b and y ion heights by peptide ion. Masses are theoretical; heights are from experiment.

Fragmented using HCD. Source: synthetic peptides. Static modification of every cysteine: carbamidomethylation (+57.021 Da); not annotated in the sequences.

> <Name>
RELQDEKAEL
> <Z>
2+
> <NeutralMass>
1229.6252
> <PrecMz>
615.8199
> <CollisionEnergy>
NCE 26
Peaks
[132.102, 1%] <y1>
[261.145, 4%] <y2>
[286.151, 2%] <b2>
[321.664, 1%] <b5++>
[332.182, 5%] <y3>
[399.235, 3%] <b3>
[450.233, 5%] <b7++>
[460.277, 5%] <y4>
[485.751, 48%] <b8++>
[527.294, 10%] <b4>
[550.273, 100%] <b9++>
[589.319, 14%] <y5>
[642.321, 32%] <b5>
[704.346, 2%] <y6>
[771.363, 28%] <b6>
[899.458, 20%] <b7>
[945.489, 1%] <y8>
[970.495, 10%] <b8>
[1074.531, 1%] <y9>
[1099.538, 1%] <b9>
END

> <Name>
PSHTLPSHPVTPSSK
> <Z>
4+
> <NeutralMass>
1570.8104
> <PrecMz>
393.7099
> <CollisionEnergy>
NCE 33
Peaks
[147.113, 97%] <y1>
[161.579, 10%] <b3++>
[185.092, 16%] <b2>
[209.618, 7%] <y4++>
[212.103, 20%] <b4++>
[234.145, 27%] <y2>
[321.177, 18%] <y3>
[322.151, 50%] <b3>
[358.203, 27%] <y7++>
[418.230, 88%] <y4>
[423.199, 44%] <b4>
[426.732, 21%] <y8++>
[429.217, 15%] <b8++>
[470.248, 12%] <y9++>
[518.775, 34%] <y10++>
[519.277, 75%] <y5>
[527.277, 5%] <b10++>
[536.283, 15%] <b5>
[618.346, 20%] <y6>
[715.398, 100%] <y7>
[720.367, 7%] <b7>
[857.426, 6%] <b8>
END

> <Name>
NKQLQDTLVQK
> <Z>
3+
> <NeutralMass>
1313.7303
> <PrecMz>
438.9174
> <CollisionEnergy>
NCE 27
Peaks
[147.113, 31%] <y1>
[242.648, 5%] <b4++>
[243.145, 18%] <b2>
[244.166, 6%] <y4++>
[275.171, 37%] <y2>
[294.689, 4%] <y5++>
[306.677, 6%] <b5++>
[364.190, 6%] <b6++>
[371.204, 44%] <b3>
[374.240, 78%] <y3>
[414.714, 10%] <b7++>
[484.288, 40%] <b4>
[487.324, 52%] <y4>
[588.372, 48%] <y5>
[600.851, 18%] <y10++>
[612.346, 8%] <b5>
[703.398, 100%] <y6>
[727.373, 8%] <b6>
[828.421, 7%] <b7>
[831.457, 6%] <y7>
[941.505, 3%] <b8>
[944.541, 4%] <y8>
END

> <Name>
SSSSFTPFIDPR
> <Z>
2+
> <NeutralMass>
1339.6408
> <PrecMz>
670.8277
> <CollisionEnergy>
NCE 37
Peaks
[175.071, 6%] <b2>
[175.119, 7%] <y1>
[262.103, 1%] <b3>
[272.172, 100%] <y2>
[349.135, 1%] <b4>
[372.706, 1%] <y6++>
[496.204, 1%] <b5>
[500.283, 1%] <y4>
[597.251, 1%] <b6>
[647.351, 1%] <y5>
[744.404, 13%] <y6>
[845.452, 4%] <y7>
[992.520, 2%] <y8>
[1079.552, 1%] <y9>
[1166.584, 1%] <y10>
END

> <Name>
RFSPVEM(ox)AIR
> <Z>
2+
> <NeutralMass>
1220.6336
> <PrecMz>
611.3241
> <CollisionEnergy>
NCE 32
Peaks
[175.119, 100%] <y1>
[288.203, 8%] <y2>
[294.169, 2%] <b5++>
[304.177, 10%] <b2>
[358.690, 4%] <b6++>
[359.240, 13%] <y3>
[391.209, 17%] <b3>
[416.223, 6%] <y7++>
[432.208, 27%] <b7++>
[459.739, 3%] <y8++>
[467.726, 12%] <b8++>
[506.276, 22%] <y4>
[587.330, 23%] <b5>
[716.373, 67%] <b6>
[734.387, 2%] <y6>
[831.439, 10%] <y7>
[863.408, 11%] <b7>
[918.471, 11%] <y8>
[934.445, 25%] <b8>
[1047.529, 19%] <b9>
[1065.540, 21%] <y9>
END

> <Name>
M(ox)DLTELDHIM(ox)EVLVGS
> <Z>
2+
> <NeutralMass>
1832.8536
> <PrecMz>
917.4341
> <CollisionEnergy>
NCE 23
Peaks
[163.071, 1%] <y2>
[262.140, 5%] <y3>
[263.070, 2%] <b2>
[375.224, 6%] <y4>
[376.154, 3%] <b3>
[474.292, 1%] <y5>
[477.201, 1%] <b4>
[500.760, 1%] <y9++>
[603.335, 1%] <y6>
[606.244, 1%] <b5>
[616.270, 2%] <b10++>
[680.792, 32%] <b11++>
[719.328, 1%] <b6>
[730.326, 100%] <b12++>
[750.370, 1%] <y7>
[786.868, 64%] <b13++>
[834.355, 1%] <b7>
[836.402, 18%] <b14++>
[863.454, 1%] <y8>
[864.913, 7%] <b15++>
[971.414, 1%] <b8>
[1000.513, 1%] <y9>
[1084.498, 4%] <b9>
[1115.540, 1%] <y10>
[1228.624, 1%] <y11>
[1231.533, 3%] <b10>
[1357.667, 1%] <y12>
[1360.576, 4%] <b11>
[1459.644, 16%] <b12>
[1572.728, 11%] <b13>
[1671.797, 1%] <b14>
END

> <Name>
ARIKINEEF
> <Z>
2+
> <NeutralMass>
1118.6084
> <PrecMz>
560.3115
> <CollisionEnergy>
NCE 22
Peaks
[166.086, 11%] <y1>
[228.146, 4%] <b2>
[295.129, 6%] <y2>
[413.251, 12%] <b7++>
[469.325, 6%] <b4>
[477.772, 100%] <b8++>
[538.214, 5%] <y4>
[582.409, 11%] <b5>
[696.452, 6%] <b6>
[825.494, 12%] <b7>
END

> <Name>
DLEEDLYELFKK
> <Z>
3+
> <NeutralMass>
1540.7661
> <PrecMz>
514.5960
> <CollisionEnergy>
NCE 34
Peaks
[147.113, 48%] <y1>
[211.642, 1%] <y3++>
[229.118, 100%] <b2>
[268.184, 6%] <y4++>
[275.208, 57%] <y2>
[332.705, 3%] <y5++>
[358.161, 21%] <b3>
[414.237, 22%] <y6++>
[422.276, 57%] <y3>
[470.779, 32%] <y7++>
[487.203, 13%] <b4>
[528.292, 40%] <y8++>
[535.360, 62%] <y4>
[592.814, 52%] <y9++>
[602.230, 7%] <b5>
[657.335, 89%] <y10++>
[664.403, 83%] <y5>
[713.877, 3%] <y11++>
[715.314, 4%] <b6>
[827.466, 92%] <y6>
[940.550, 19%] <y7>
[1055.577, 31%] <y8>
[1184.620, 4%] <y9>
END

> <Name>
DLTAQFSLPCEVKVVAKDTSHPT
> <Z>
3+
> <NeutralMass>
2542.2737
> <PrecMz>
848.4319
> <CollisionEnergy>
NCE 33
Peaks
[120.066, 3%] <y1>
[217.118, 59%] <y2>
[229.118, 61%] <b2>
[330.166, 45%] <b3>
[354.177, 12%] <y3>
[401.203, 12%] <b4>
[529.262, 9%] <b5>
[542.257, 14%] <y5>
[591.828, 2%] <y11++>
[657.284, 9%] <y6>
[676.330, 5%] <b6>
[785.379, 10%] <y7>
[785.898, 3%] <y14++>
[834.425, 100%] <y15++>
[856.416, 19%] <y8>
[890.967, 21%] <y16++>
[934.483, 30%] <y17++>
[955.484, 24%] <y9>
[1008.017, 34%] <y18++>
[1054.553, 16%] <y10>
[1072.046, 11%] <y19++>
[1107.565, 11%] <y20++>
[1158.089, 4%] <y21++>
[1182.648, 15%] <y11>
[1281.716, 6%] <y12>
END

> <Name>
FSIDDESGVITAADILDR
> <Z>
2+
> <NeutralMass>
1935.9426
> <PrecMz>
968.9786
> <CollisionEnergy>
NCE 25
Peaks
[175.119, 10%] <y1>
[235.108, 14%] <b2>
[290.146, 12%] <y2>
[403.230, 17%] <y3>
[463.219, 9%] <b4>
[516.314, 13%] <y4>
[578.246, 13%] <b5>
[631.341, 15%] <y5>
[702.378, 20%] <y6>
[707.288, 8%] <b6>
[773.415, 38%] <y7>
[851.928, 20%] <y16++>
[874.463, 72%] <y8>
[987.547, 100%] <y9>
[1063.494, 11%] <b10>
[1086.615, 13%] <y10>
[1143.637, 47%] <y11>
[1230.669, 61%] <y12>
[1359.711, 14%] <y13>
[1474.738, 19%] <y14>
[1589.765, 29%] <y15>
END

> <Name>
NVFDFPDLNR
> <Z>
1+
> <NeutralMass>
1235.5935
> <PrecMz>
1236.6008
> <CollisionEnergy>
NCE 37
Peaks
[175.119, 52%] <y1>
[214.119, 30%] <b2>
[289.162, 16%] <y2>
[361.187, 12%] <b3>
[402.246, 97%] <y3>
[476.214, 14%] <b4>
[614.326, 15%] <y5>
[761.394, 100%] <y6>
END